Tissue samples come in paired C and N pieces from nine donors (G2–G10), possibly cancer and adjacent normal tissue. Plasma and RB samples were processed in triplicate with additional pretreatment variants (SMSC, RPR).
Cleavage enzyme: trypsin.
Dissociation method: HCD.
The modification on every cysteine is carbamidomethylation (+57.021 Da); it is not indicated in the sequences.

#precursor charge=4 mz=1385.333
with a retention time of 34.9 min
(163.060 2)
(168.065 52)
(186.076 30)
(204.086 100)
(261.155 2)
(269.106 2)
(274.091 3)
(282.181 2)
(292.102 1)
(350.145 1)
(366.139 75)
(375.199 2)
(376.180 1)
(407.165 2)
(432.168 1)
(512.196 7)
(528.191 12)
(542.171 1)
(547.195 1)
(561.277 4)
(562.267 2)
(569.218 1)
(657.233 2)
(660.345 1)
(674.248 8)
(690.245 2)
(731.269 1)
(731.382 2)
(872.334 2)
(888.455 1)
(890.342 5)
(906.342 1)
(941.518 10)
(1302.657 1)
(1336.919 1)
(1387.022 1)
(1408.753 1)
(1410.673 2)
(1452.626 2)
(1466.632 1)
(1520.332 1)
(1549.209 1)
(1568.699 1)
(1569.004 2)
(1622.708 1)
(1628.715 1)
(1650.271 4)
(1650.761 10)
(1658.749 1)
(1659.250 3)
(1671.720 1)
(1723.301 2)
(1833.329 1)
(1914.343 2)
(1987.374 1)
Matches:
1) MHYDQSQPPYYNVTAM(+15.99)NVPIAVWNGGK plus an N-glycan near 2442 Da; its composition is open | 90%
Peak annotations:
| m/z | ion |
|---|---|
| 204.086 | oxonium HexNAc |
| 366.139 | oxonium HexHexNAc |
| 168.065 | oxonium HexNAc-2H2O |
| 186.076 | oxonium HexNAc-H2O |
| 528.191 | oxonium Hex2HexNAc |
| 941.518 | y9 |
| 1650.761 | Y1++ M+1 |
| 512.196 | oxonium HexHexNAcFuc |
| 890.342 | b7 |
| 561.277 | y5 |
| 1650.271 | Y1++ |
| 872.334 | b7-H2O |
| 261.155 | y3 |
| 731.382 | y7 |
| 269.106 | b2 |
| 375.199 | y4 |
| 1723.301 | Y1+Fuc++ |
| 282.181 | internal PIA |
| 660.345 | y6 |
| 432.168 | b3 |
| 547.195 | b4 |